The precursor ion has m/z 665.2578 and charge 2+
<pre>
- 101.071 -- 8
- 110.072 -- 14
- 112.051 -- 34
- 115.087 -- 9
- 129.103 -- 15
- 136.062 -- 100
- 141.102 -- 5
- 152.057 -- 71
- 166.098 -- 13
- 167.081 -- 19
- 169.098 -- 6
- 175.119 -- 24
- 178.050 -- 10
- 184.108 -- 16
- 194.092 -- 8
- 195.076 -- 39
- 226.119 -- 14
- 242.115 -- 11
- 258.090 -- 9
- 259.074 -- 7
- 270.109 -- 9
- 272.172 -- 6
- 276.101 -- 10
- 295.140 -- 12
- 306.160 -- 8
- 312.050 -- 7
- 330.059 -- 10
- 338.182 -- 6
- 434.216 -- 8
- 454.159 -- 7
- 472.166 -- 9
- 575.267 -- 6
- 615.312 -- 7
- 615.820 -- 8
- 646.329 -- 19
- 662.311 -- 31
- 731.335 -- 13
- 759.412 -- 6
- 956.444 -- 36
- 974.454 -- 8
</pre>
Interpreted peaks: 175.119 [y1 +R] | 306.160 [y2 +M] | 434.216 [y3 +Q] | 662.311 [y5 +PM] | 276.101 [b2 +QM[+15.9949]] | 731.335 [y6-H3PO4] | 956.444 [y8-H3PO4] | 258.090 [b2-H2O] | 259.074 [b2-NH3] | 101.071 [a1]
Hits:
#1 QM[+15.9949]PQS[+79.9663]PMQMR (confidence 90%)
Elemental formula: C49H85N16O19PS3
Theoretical neutral mass: 1328.5077 Da
Explained intensity: 23%
Cleavages seen: 5 of 9
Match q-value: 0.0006
Observed mass: 1328.501 Da
Residues the ladder does not order: Q1-M2, P3-S5, P6-M7

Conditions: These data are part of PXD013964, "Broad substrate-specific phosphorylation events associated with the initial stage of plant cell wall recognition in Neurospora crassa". Sample source (organism): Neurospora crassa. The proteins had been digested by trypsin. Instrument = Q Exactive.